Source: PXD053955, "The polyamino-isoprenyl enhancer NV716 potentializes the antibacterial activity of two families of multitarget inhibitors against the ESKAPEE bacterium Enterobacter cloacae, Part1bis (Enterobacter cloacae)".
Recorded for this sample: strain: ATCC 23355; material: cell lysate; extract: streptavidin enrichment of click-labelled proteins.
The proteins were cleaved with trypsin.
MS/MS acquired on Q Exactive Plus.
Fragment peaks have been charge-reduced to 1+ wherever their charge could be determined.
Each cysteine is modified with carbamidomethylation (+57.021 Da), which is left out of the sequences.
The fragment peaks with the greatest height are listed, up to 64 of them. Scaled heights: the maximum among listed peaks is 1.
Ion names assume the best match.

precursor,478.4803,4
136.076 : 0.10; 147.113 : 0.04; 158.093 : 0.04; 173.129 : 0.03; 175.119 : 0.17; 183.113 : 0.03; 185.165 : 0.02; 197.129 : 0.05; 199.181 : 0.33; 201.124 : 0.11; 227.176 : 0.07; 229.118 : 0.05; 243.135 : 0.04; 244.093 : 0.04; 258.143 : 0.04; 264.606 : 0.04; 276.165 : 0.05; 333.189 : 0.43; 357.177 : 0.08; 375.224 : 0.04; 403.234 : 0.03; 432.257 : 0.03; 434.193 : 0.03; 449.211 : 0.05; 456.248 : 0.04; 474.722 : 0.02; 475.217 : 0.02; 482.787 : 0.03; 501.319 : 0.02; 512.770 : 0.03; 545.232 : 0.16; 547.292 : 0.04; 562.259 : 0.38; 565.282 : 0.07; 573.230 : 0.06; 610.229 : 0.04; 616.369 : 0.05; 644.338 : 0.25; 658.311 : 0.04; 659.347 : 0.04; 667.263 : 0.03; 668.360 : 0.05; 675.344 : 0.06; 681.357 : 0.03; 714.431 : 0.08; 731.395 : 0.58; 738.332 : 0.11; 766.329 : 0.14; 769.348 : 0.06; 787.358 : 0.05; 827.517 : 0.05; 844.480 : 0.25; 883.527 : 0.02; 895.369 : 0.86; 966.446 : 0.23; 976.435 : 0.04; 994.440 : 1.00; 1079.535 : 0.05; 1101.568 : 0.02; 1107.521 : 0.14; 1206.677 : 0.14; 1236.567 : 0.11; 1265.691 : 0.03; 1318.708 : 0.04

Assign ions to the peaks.
175.12 y1 +R, 276.17 y2 +T, 333.19 y3 +G, 562.26 y5 +ND, 675.34 y6 +I, 667.26 b6, 766.33 b7 +V, 895.37 b8 +E, 994.44 b9 +V, 1107.52 b10 +I, 1236.57 b11 +E, 158.09 y1-NH3, 545.23 y5-NH3, 658.31 y6-NH3, 787.36 y7-NH3, 976.44 b9-H2O, 738.33 a7, 966.45 a9, 1079.54 a10, 201.12 internal VE-CO, 229.12 internal VE, 243.14 internal IE, 357.18 internal EIN, 136.08 Y immonium

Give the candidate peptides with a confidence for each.
GDYHHGVEVIEINDGTR (prob. 99%)

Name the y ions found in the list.
y1, y2, y3, y5 and y6.

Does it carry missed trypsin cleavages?
None were missed.

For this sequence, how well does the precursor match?
Theoretical m/z = 478.4802, thus error = +0.1 ppm.

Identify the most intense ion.
m/z 994.440 is labelled b9, which refers to the first 9 residues (GDYHHGVEV), charge 1+.